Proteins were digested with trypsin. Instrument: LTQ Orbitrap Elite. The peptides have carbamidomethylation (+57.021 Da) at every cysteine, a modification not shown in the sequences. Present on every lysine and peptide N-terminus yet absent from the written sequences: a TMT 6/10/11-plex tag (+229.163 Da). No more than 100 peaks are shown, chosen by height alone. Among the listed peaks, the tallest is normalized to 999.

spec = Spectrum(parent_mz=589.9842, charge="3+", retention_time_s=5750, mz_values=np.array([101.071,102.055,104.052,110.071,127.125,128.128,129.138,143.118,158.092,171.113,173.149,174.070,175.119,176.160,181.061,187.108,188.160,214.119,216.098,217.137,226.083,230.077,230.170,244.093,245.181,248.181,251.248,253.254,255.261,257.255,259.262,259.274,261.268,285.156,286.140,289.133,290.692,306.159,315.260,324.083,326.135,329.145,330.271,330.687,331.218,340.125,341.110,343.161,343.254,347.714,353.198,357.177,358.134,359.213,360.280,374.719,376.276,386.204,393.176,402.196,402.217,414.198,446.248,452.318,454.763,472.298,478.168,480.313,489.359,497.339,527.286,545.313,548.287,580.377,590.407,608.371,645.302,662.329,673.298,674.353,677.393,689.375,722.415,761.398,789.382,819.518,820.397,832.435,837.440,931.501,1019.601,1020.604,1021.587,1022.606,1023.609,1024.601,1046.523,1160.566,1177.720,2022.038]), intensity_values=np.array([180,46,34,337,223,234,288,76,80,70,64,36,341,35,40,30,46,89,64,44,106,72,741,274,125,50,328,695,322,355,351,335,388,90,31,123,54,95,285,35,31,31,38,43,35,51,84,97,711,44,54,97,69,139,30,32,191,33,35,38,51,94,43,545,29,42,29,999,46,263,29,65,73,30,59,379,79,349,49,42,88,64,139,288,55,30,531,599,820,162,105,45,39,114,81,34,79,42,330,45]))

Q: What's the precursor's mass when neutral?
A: The m/z less the proton mass (1.00728), all multiplied by 3, is 1766.931 Da.

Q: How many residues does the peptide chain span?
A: 13 residues.

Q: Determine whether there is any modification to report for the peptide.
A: Negative.

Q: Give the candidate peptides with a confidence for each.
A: LHQNDVAVNELMR
P(correct): 99%

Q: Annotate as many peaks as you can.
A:
175.119 → y1
306.159 → y2
548.287 → y4
662.329 → y5
761.398 → y6
832.435 → y7
931.501 → y8
1046.523 → y9
1160.566 → y10
343.254 → b1
480.313 → b2
608.371 → b3
722.415 → b4
837.440 → b5
158.092 → y1-NH3
289.133 → y2-NH3
402.217 → y3-NH3
645.302 → y5-NH3
353.198 → b4-NH3²⁺
315.260 → a1
452.318 → a2
580.377 → a3
143.118 → int VA-CO
171.113 → int VA
214.119 → int VN
216.098 → int NE-CO
226.083 → int NE-H2O
230.077 → int ND
244.093 → int NE
285.156 → int AVN
286.140 → int DVA
329.145 → int NDV
343.161 → int VNE
357.177 → int NEL
358.134 → int QND
414.198 → int AVNE
101.071 → imm(Q)
102.055 → imm(E)
104.052 → imm(M)
110.071 → imm(H)
230.170 → tag ion
127.125 → reporter
128.128 → reporter
129.138 → reporter

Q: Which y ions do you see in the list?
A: y1, y2, y4, y5, y6, y7, y8, y9 and y10.

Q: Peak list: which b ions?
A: b1, b2, b3, b4 and b5.

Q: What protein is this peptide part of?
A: 26S proteasome regulatory subunit N8 (MGAL_10B087732, A0A8B6G4N0), residues 104 to 116.